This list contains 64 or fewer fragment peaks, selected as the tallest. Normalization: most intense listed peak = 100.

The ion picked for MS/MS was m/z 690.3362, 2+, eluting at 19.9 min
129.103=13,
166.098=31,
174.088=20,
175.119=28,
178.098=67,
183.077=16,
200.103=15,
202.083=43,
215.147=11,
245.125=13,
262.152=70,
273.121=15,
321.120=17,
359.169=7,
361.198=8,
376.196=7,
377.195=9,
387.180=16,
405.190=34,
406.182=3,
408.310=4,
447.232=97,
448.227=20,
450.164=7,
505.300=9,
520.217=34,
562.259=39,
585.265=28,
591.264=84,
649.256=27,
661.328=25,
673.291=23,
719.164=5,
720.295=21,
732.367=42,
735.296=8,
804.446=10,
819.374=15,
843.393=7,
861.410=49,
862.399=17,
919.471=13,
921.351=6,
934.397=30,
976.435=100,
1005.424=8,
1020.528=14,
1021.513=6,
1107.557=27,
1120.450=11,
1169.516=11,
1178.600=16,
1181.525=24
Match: NSASTDADITEKK 0.99
Chemical formula: C55H94N16O25
Error: +0.2 ppm
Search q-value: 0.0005
Protein: 60S ribosomal protein L3 (PF3D7_1027800, Q8IJC6)
Location: 289-301
Organism: Plasmodium falciparum
Order not fixed by the main ion series: N1-S2, A7-I9, E11-K13
Fragment assignments: 129.103: y1-18, 174.088: a2, 202.083: b2, 245.125: a3, 273.121: b3, 505.300: y4, 804.446: y7, 919.471: y8, 976.435: b10, 1020.528: y9, 1107.557: y10, 1178.600: y11

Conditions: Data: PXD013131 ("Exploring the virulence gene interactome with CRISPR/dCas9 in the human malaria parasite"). Source species: Plasmodium falciparum 3D7. Conditions of this sample: strain: 3D7. Proteolytic enzyme: trypsin. Instrument: Q Exactive HF-X; fragmentation: HCD.